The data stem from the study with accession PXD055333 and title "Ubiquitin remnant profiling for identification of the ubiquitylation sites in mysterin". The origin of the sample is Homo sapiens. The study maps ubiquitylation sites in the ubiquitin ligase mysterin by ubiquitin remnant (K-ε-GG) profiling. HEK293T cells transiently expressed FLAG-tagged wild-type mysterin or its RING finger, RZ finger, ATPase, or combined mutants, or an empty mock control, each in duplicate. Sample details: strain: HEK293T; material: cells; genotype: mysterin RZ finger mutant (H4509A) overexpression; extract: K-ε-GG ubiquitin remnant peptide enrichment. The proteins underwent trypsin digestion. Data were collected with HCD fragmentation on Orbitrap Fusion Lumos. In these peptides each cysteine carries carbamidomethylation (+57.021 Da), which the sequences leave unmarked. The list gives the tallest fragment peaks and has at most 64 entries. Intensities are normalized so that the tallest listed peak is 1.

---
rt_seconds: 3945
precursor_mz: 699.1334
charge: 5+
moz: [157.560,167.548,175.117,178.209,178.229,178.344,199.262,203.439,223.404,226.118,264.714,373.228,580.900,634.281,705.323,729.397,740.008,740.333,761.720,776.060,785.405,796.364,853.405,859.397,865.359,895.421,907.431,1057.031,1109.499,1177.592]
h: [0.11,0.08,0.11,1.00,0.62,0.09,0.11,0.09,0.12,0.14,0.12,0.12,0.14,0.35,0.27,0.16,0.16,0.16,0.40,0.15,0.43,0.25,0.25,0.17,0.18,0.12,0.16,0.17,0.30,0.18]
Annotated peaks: y1 (175.117); y5 (634.281); y6 (705.323); b20 3+ (761.720); b21 3+ (785.405); y7 (865.359); b18 2+ (1057.031); b21 2+ (1177.592)
Leading candidate: ILQHFHSESK(+114.04)PICAVGHGVAALCCATNEDR
Posterior probability: 0.60
Alternative assignments: other, 0.40
Precursor neutral mass: 3490.631 Da